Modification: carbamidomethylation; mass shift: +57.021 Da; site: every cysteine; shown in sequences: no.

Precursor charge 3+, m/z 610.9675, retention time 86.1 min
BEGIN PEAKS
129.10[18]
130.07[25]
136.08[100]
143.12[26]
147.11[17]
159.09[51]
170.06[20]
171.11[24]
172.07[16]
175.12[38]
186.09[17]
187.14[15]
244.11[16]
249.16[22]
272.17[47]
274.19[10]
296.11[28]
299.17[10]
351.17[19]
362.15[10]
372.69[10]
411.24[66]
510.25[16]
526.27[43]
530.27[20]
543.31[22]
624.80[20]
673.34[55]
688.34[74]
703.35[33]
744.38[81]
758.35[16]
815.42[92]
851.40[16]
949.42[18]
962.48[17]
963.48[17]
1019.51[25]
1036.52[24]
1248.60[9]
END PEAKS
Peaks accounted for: 175.12 [y1], 274.19 [y2], 411.24 [y3], 526.27 [y4], 673.34 [y5], 744.38 [y6], 372.69 [y6²⁺], 815.42 [y7], 962.48 [y8], 1019.51 [y9], 510.25 [y9²⁺], 1248.60 [y11], 624.80 [y11²⁺], 171.11 [b2], 299.17 [b3], 758.35 [y14-NH3²⁺], 851.40 [b9-H2O], 143.12 [a2], 172.07 [internal NG], 186.09 [internal GQ], 963.48 [y8+i]
Proposed sequence: LGQNGLDNGFAAFDHVR
Posterior probability: 99%
Molecular formula: C80H119N25O25
Monoisotopic mass: 1829.8809 Da
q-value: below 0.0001
Protein: Acyl-coenzyme A oxidase (NEMVEDRAFT_v1g237514, A7STV6)
Order not shown by the fragments: L1-G2, N4-L6, D7-N8

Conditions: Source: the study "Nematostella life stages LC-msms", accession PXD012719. The sample derives from Nematostella vectensis. The sample was digested using trypsin. Instrument used: Q Exactive. Fragmentation used: HCD.